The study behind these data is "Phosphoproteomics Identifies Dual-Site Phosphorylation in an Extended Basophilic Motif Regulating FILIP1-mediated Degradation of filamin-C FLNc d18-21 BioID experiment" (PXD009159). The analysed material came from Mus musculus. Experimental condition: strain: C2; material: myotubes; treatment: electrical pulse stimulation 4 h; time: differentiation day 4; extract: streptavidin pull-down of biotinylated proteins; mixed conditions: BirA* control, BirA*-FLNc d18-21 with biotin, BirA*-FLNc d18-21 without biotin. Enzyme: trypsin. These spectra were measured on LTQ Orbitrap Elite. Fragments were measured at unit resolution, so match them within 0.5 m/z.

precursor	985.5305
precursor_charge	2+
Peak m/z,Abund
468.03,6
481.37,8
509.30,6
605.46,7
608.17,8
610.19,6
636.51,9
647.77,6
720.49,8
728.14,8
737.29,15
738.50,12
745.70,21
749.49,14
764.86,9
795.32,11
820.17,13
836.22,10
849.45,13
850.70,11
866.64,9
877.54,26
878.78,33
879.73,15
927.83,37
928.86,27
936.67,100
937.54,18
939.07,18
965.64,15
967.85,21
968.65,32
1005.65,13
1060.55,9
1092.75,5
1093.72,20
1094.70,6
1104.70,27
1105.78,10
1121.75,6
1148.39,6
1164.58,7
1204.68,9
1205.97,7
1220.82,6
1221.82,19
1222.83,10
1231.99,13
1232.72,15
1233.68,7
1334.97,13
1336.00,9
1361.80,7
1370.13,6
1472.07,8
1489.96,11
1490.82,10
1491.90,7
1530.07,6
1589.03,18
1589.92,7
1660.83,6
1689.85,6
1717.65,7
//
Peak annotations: {"b5-H2O+ or y4+": 481.37, "b6+": 636.51, "y6-H2O+": 720.49, "y6+": 738.50, "b13++": 745.70, "b7+": 749.49, "y14-H2O++": 820.17, "y7+": 866.64, "b8+": 877.54, "y15++": 878.78, "y16++": 927.83, "y8+": 965.64, "b9+": 1005.65, "y9+": 1093.72, "y9+ 13C": 1094.70, "b10+": 1104.70, "b10+ 13C": 1105.78, "y10-NH3+ or a11+": 1204.68, "y10+": 1221.82, "y10+ 13C": 1222.83, "b11+": 1232.72, "b11+ 13C": 1233.68, "y11+": 1334.97, "y11+ 13C": 1336.00, "b13+": 1489.96, "b13+ 13C": 1490.82, "b14+": 1589.03, "b14+ 13C": 1589.92}
Leading candidate: DVVQGHLQQVQQEVQVK[+8.0142] (prob. 0.99)
Theoretical neutral mass: 1969.0472 Da; Precursor mass error: -0.4 ppm; Bond coverage: 10 of 16; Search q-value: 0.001; Protein's organism: Mus musculus; Residues whose order the peaks leave open: V3-H6, Q12-E13, Q15-K17